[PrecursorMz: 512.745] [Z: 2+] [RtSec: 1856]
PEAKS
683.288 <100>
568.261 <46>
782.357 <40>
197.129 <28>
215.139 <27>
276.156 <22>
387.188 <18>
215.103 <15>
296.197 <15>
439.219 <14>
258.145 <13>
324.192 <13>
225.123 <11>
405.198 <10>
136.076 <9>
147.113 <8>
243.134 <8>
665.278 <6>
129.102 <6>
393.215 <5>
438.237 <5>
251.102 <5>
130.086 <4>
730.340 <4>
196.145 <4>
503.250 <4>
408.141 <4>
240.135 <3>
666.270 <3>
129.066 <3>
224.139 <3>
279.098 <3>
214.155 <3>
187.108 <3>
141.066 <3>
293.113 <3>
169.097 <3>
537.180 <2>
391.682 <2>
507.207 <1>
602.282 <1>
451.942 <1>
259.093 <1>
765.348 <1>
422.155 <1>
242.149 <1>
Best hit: Q(deam)LVDYEEK
Match probability: 0.90
Runners-up: QLVDYEEK with an M+1 precursor [0.10]
Either deamidation, or the instrument picked a heavier isotope.
Modifications: deamidation on Q1
Elemental formula: C45H69N9O18
Calculated mass: 1023.4761 Da
Protein match: Vacuolar protein sorting-associated protein 53 homolog (VPS53, Q5VIR6)
Taxon: Homo sapiens
Measured neutral mass: 1023.475 Da
Residues the ladder does not order: Q1-L2
Ion assignments (first sequence):
- 683.29: y5+
- 568.26: y4+
- 782.36: y6+
- 215.14: a2+
- 276.16: y2+
- 387.19: y3-H2O+
- 215.10: int(VD)
- 439.22: b4-H2O+
- 258.15: y2-H2O+
- 324.19: b3-H2O+
- 225.12: b2-H2O+
- 405.20: y3+
- 136.08: imm Y
- 147.11: y1+
- 243.13: b2+
- 665.28: y5-H2O+
- 129.10: y1-H2O+
- 251.10: int(DY-CO)
- 130.09: y1-NH3+
- 408.14: int(DYE)
- 279.10: int(DY)
- 187.11: int(VD-CO)
- 293.11: int(YE)
- 537.18: int(DYEE)
- 391.68: y6++
- 507.21: int(VDYE)
- 602.28: b5-H2O+
- 259.09: int(EE)
- 422.16: int(YEE)

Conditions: Sample organism: Homo sapiens. Digestion protease: trypsin. Fragment ions were generated by HCD.